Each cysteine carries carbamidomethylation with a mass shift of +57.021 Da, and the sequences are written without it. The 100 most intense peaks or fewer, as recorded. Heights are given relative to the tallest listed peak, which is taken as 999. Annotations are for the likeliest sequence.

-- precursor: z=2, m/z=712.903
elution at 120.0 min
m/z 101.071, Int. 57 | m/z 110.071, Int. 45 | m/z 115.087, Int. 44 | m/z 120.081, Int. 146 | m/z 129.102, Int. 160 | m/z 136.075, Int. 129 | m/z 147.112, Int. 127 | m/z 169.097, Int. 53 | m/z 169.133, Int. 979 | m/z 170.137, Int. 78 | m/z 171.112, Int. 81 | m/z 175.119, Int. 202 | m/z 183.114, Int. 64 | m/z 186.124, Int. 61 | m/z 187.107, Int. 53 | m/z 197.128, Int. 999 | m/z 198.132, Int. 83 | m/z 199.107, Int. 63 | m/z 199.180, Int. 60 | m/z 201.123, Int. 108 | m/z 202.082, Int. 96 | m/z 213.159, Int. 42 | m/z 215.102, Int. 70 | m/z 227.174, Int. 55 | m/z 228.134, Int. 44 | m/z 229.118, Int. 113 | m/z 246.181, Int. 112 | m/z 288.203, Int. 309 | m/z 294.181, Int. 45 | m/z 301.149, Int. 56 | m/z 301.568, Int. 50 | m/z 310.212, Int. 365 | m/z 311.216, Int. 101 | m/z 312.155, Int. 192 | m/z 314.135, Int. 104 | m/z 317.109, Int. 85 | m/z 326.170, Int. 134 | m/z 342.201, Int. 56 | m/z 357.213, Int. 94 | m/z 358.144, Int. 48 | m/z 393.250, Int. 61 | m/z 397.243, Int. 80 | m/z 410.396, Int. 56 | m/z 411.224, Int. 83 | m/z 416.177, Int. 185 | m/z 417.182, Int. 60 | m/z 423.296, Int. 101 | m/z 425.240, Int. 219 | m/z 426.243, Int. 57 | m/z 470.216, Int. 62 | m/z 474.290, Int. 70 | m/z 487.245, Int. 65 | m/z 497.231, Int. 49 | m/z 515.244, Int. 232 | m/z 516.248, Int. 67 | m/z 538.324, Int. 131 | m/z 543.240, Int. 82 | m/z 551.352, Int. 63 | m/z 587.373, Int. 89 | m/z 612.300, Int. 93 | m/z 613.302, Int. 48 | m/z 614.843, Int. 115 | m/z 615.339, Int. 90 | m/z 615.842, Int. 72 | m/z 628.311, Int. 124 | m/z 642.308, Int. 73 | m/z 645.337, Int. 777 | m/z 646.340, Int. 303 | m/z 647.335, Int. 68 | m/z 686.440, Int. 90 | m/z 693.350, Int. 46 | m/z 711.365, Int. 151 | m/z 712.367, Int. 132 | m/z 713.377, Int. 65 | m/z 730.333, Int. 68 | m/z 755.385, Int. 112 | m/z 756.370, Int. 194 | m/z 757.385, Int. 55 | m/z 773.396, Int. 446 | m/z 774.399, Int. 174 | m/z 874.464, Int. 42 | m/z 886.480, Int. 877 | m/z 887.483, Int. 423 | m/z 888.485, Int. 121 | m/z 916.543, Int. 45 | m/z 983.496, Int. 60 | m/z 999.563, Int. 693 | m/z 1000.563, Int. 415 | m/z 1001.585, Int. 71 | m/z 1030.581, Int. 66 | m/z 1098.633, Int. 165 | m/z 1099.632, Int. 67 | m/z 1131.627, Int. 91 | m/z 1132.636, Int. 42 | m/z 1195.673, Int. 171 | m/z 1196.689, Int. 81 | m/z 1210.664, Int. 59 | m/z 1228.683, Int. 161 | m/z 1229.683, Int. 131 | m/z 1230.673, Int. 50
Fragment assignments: 101.071 = imm Q; 129.102 = y(1)-18; 147.112 = y(1); 169.133 = a(2); 170.137 = a(2) M+1; 197.128 = b(2); 198.132 = b(2) M+1; 246.181 = y(2); 294.181 = b(3); 314.135 = PTD internal; 342.201 = LVE internal; 357.213 = y(3)-18; 474.290 = y(4); 543.240 = PTDTQ internal; 587.373 = y(5); 614.843 = y(11)^2+; 615.339 = y(11)^2+ M+1; 615.842 = y(11)^2+ M+2; 642.308 = PTDTQV internal; 686.440 = y(6); 1030.581 = y(9); 1131.627 = y(10); 1132.636 = y(10) M+1; 1210.664 = y(11)-18; 1228.683 = y(11); 1229.683 = y(11) M+1
ID: PVPTDTQVLVEVK, 99%
Mods: none | Matched intensity: 28% | Observed mass: 1423.791 Da | Specificity: one end was not made by the enzyme | Residues whose order the peaks leave open: P1-V2, D5-Q7, V10-E11

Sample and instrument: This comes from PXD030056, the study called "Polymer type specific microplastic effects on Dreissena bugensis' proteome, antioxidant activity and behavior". The material is from Dreissena rostriformis bugensis. Digest: trypsin. The instrument in this experiment was Q Exactive HF-X.